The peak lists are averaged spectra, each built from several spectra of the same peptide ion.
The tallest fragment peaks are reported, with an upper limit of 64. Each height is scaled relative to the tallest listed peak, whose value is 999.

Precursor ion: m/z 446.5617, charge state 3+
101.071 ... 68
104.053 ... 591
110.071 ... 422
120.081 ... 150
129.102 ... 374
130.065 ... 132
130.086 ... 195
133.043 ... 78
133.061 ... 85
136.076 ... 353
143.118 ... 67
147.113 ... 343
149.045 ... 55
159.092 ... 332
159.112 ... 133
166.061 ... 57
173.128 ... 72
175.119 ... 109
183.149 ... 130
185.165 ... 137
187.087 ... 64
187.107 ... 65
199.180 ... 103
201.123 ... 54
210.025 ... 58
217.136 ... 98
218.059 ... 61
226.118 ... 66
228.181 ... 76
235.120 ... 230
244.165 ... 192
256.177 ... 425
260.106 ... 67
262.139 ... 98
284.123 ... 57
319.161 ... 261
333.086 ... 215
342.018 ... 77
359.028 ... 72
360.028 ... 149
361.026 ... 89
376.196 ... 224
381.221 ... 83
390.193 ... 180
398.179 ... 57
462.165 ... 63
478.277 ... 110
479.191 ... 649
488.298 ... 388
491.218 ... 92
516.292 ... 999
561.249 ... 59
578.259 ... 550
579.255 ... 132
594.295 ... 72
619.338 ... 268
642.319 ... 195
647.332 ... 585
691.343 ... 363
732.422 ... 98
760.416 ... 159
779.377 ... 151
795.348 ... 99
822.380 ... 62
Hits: {"RVPYMLVC(+57.02)GDK": "99%"}
Chemical formula: C58H96N16O16S2; Intensity explained: 63%; Bonds covered: 8 of 10; Taxon: Escherichia coli; Residues whose order the peaks leave open: R1-V2, P3-Y4
Labelled peaks:
* 516.29 = b4+
* 479.19 = y4+
* 104.05 = immonium M
* 647.33 = b5+
* 578.26 = y5+
* 256.18 = b2+
* 488.30 = a4+
* 129.10 = y1-H2O+
* 691.34 = y6+
* 136.08 = immonium Y
* 147.11 = y1+
* 619.34 = a5+
* 319.16 = y3+
* 333.09 = C(+57.02)GD internal
* 130.09 = y1-NH3+
* 760.42 = b6+
* 120.08 = b2-NH3++
* 579.26 = y5+ iso1
* 262.14 = y2+
* 732.42 = a6+
* 133.04 = immonium C(cam)
* 228.18 = a2+
* 260.11 = VC(+57.02) internal
* 462.17 = y4-NH3+
* 822.38 = y7+
* 218.06 = C(+57.02)G internal

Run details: Sample origin: Escherichia coli. The method of fragmentation was HCD.